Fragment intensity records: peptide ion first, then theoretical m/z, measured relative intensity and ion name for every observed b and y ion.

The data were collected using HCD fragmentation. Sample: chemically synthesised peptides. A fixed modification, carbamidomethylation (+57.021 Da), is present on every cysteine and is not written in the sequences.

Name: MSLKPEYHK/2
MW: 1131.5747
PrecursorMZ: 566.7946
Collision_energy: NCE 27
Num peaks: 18
147.113 170 y1
219.080 160 b2
284.172 110 y2
332.164 80 b3
401.216 70 y6++
447.235 130 y3
457.758 130 y7++
460.259 60 b4
493.742 210 b8++
501.274 280 y8++
576.278 20 y4
673.330 999 y5
686.354 80 b6
801.425 180 y6
849.417 140 b7
914.509 90 y7
986.476 170 b8
1001.541 110 y8

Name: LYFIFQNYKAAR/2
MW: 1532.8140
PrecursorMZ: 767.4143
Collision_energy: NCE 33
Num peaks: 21
175.119 130 y1
246.156 60 y2
277.155 839 b2
317.193 130 y3
361.701 10 y6++
424.223 529 b3
425.730 30 y7++
445.288 90 y4
499.264 240 y8++
537.307 50 b4
555.806 160 y9++
608.352 120 y5
629.341 330 y10++
710.872 120 y11++
722.394 300 y6
850.453 410 y7
926.477 10 b7
997.521 999 y8
1110.605 370 y9
1257.674 380 y10
1420.737 30 y11

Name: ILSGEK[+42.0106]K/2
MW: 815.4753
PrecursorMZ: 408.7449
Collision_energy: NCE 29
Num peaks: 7
147.113 30 y1
227.175 160 b2
317.218 280 y2
446.261 30 y3
503.282 100 y4
590.314 999 y5
703.398 280 y6

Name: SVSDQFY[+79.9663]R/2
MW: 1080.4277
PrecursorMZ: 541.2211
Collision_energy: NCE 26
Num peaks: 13
175.119 30 y1
187.108 340 b2
274.140 60 b3
347.141 50 y4++
389.167 20 b4
404.655 10 y5++
418.149 80 y2
448.171 150 y6++
497.705 20 y7++
565.217 180 y3
693.276 70 y4
808.303 150 y5
895.335 999 y6

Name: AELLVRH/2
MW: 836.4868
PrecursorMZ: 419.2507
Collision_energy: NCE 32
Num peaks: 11
156.077 999 y1
201.087 589 b2
262.669 60 y4++
312.178 130 y2
314.171 150 b3
319.211 110 y5++
411.246 480 y3
524.330 759 y4
637.414 689 y5
682.425 60 b6
766.457 80 y6

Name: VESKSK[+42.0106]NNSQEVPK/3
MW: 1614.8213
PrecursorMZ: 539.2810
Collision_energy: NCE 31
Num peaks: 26
147.113 60 y1
229.118 320 b2
244.166 999 y2
343.234 90 y3
351.195 10 b6++
465.238 20 b8++
472.277 60 y4
508.754 30 b9++
531.277 10 b5
572.783 10 b10++
586.799 10 y10++
600.335 80 y5
637.305 40 b11++
650.846 90 y11++
686.839 30 b12++
687.367 140 y6
694.362 949 y12++
758.884 519 y13++
801.410 60 y7
815.426 20 b7
915.453 80 y8
929.469 20 b8
1085.559 30 y9
1144.559 140 b10
1172.591 110 y10
1273.602 70 b11

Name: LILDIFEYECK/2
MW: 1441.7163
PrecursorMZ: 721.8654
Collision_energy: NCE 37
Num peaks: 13
147.113 90 y1
227.175 819 b2
307.143 999 y2
340.259 40 b3
436.186 260 y3
455.286 150 b4
599.249 559 y4
728.292 270 y5
875.360 380 y6
988.444 140 y7
1103.471 170 y8
1216.555 200 y9
1329.640 10 y10